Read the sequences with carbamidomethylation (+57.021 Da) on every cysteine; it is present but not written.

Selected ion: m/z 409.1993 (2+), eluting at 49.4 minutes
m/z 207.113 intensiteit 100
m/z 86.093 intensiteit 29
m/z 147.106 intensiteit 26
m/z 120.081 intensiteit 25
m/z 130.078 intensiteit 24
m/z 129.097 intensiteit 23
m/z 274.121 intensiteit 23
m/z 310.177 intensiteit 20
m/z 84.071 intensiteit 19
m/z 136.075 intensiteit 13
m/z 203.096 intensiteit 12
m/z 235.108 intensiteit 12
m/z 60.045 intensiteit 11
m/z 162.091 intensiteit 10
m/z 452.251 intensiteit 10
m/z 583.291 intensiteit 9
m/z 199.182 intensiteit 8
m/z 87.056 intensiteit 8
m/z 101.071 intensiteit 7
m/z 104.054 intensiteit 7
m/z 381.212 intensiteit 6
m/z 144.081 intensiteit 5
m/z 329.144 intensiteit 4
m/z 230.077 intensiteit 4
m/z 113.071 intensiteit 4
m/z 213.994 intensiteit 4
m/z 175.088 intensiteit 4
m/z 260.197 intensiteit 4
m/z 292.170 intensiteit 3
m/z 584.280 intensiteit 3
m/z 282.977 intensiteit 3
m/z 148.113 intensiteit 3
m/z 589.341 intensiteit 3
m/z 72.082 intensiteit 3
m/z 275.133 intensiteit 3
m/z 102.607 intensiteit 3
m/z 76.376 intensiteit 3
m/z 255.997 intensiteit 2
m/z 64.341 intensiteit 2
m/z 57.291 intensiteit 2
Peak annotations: 310.177 (y2 +YK), 381.212 (y3 +A), 452.251 (y4 +A), 583.291 (y5 +M), 235.108 (b2 +SF), 60.045 (a1), 207.113 (a2), 274.121 (internal-MAA), 104.054 (Imm-M), 120.081 (Imm-F), 136.075 (Imm-Y)
Top candidate: SFMAAYK
Estimated confidence: very likely, 95%
Calculated mass: 816.3840 Da
Precursor mass error: +0.0 ppm
Cleavages seen: 4 of 6
Species: Streptococcus pneumoniae
Residues the ladder does not order: S1-F2, Y6-K7

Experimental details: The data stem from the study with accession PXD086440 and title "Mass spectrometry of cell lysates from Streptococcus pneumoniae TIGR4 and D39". Species in the dataset: Streptococcus pneumoniae TIGR4 and Streptococcus pneumoniae D39. Protease used: trypsin. Measurements were performed with Q Exactive HF as the instrument.